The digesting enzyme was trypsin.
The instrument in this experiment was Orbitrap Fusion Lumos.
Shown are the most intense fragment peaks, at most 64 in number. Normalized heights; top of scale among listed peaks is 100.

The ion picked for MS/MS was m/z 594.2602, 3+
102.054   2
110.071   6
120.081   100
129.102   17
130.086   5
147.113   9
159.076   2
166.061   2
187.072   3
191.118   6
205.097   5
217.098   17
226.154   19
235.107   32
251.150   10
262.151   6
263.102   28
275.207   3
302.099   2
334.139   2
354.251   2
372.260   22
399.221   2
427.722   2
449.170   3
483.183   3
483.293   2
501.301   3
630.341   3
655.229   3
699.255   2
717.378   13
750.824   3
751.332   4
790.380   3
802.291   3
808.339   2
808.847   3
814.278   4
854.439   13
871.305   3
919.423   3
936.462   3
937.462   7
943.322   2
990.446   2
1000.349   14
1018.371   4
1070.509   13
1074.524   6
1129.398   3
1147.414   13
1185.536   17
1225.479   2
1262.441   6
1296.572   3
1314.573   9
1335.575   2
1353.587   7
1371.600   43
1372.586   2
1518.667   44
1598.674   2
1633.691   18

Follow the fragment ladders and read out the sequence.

The precursor ion at m/z 594.2602 carries charge 3+, so its neutral mass is 1779.759 Da.

We read the y series from the C-terminus, starting from water plus a proton (19.018):
y1 147.113: +128.095 = K
y2 275.207: +128.094 = K
y3 372.260: +97.053 = P
y4 501.301: +129.041 = E
y5 630.341: +129.040 = E
y6 717.378: +87.037 = S
y7 854.439: +137.061 = H
y9 1070.509: +216.070 = a gap (could be D + T, or E + S, in either order)
y10 1185.536: +115.027 = D
y11 1314.573: +129.037 = E
y12 1371.600: +57.027 = G
y13 1518.667: +147.067 = F
y14 1633.691: +115.024 = D
From: last y ion; to: whole peptide (MH+); difference: 147.08 = F

Result: FDFGED[216.070]HSEEPKK, incomplete where a mass is shown.

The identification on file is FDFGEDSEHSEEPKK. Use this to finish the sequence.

216.070 = SE (calculated 216.075)
The whole peptide comes to 1779.759 Da, against 1779.759 measured.

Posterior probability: 99%
Explained peaks: 120.08 -> imm F, 1518.67 -> y13, 1371.60 -> y12, 235.11 -> a2, 263.10 -> b2, 372.26 -> y3, 226.15 -> internal PK, 1633.69 -> y14, 129.10 -> y1-H2O, 1185.54 -> y10, 854.44 -> y7, 1070.51 -> y9, 717.38 -> y6, 1314.57 -> y11, 147.11 -> y1, 1353.59 -> y12-H2O, 110.07 -> imm H, 130.09 -> y1-NH3, 205.10 -> internal FG, 275.21 -> y2, 630.34 -> y5, 187.07 -> internal GE, 808.85 -> y14-H2O++ isotope, 501.30 -> y4, 1296.57 -> y11-H2O, 483.18 -> internal EHSE, 483.29 -> y4-H2O, 302.10 -> internal GED, 334.14 -> internal FGE, 427.72 -> y7++, 102.05 -> imm E, 159.08 -> internal GE-CO, 808.34 -> y14-H2O++, 354.25 -> y3-H2O